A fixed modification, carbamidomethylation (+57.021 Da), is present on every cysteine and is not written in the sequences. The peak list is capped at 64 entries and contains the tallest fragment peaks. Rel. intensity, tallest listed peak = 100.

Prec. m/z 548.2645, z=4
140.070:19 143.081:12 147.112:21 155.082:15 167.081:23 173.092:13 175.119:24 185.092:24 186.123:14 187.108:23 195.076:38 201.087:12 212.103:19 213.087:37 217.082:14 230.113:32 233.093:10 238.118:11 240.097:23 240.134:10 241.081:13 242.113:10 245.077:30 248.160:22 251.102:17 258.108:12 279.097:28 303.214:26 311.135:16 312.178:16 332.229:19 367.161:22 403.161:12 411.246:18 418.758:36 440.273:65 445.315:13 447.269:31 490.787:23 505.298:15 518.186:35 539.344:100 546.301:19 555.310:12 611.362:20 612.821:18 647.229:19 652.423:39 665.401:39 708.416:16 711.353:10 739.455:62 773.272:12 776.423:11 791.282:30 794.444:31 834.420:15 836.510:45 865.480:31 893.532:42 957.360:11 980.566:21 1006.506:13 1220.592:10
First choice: AATQPPGDTMDVDEEKKETK, good, 90%
Mods: none
Chemical formula: C90H148N24O37S
Calculated mass: 2189.0158 Da
Mass error: +6.0 ppm
Share of listed intensity explained: 6%
Backbone bonds with an ion: 6 of 19
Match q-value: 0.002
Observed mass: 2189.029 Da
Residues whose order the peaks leave open: T3-M10, D11-V12, D13-K16, K17-E18
Fragment assignments:
y1 +K	147.112
y2 +T	248.160
y4 +KE	505.298
y8	1006.506
y10 +DV	1220.592
b2 +AA	143.081
Another precursor seems to contribute: QEYDESGPSIVHRK [z=3] - b2 258.108, y2 303.214, y3 440.273, y4 539.344, y5 652.423, y6 739.455, y7 836.510, y8 893.532, y9 980.566

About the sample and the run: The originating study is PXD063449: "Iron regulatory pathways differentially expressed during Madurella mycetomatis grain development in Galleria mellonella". Sample from Madurella mycetomatis. Experimental condition: strain: MM55; material: mycelia; treatment: iron limitation; time: 7 days; medium: iron-deplete yeast nitrogen base with glucose and glutamine, pH 6.5; extract: SDS lysate, FASP tryptic digest. Digestion: trypsin. Precursors were fragmented using HCD; instrument: Q Exactive.